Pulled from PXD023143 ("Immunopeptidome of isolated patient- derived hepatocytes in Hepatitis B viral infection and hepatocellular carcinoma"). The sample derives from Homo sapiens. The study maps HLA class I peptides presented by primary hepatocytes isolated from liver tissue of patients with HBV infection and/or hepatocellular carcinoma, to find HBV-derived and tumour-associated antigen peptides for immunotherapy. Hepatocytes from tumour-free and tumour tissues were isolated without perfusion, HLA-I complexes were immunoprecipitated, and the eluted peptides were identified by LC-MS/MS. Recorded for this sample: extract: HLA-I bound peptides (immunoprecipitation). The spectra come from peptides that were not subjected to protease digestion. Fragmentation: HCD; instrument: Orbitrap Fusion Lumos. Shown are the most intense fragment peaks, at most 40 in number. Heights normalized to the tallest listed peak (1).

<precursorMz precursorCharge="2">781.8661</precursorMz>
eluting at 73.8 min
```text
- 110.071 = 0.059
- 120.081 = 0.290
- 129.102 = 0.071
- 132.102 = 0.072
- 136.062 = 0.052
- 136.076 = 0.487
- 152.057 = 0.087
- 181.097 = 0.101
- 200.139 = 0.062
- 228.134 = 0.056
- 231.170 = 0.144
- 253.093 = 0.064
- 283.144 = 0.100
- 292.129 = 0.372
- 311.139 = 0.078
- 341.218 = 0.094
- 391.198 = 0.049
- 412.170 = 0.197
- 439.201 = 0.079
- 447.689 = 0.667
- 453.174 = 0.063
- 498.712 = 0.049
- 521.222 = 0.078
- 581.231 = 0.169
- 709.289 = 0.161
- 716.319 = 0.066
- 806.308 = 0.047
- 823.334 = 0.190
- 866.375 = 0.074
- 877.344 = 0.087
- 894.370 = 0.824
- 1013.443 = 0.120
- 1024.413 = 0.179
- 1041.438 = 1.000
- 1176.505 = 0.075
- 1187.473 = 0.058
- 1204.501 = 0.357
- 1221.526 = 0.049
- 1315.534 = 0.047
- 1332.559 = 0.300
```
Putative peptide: HDEAQQNAFYQVL
Conf.: very strong
Modified residues: none; Precursor mass error: +1.0 ppm; Bonds covered: 10 of 12; From protein: Immunoglobulin G-binding protein A (spa, P38507); Neutral mass: 1561.718 Da; Residues the ladder does not order: H1-D2, E3-A4
Explained peaks:
110.071: imm(H)
120.081: imm(F)
132.102: y1
136.076: imm(Y)
200.139: internal QV-CO
228.134: internal QV
231.170: y2
253.093: b2
283.144: internal FY-CO
292.129: internal YQ
311.139: internal FY
341.218: y3-H2O
391.198: internal YQV
412.170: b7(2+)
439.201: internal FYQ
447.689: b8(2+)
453.174: b4
521.222: b9(2+)
581.231: b5
709.289: b6
716.319: b12(2+)
806.308: b7-NH3
823.334: b7
866.375: a8
877.344: b8-NH3
894.370: b8
1013.443: a9
1024.413: b9-NH3
1041.438: b9
1176.505: a10
1187.473: b10-NH3
1204.501: b10
1315.534: b11-NH3
1332.559: b11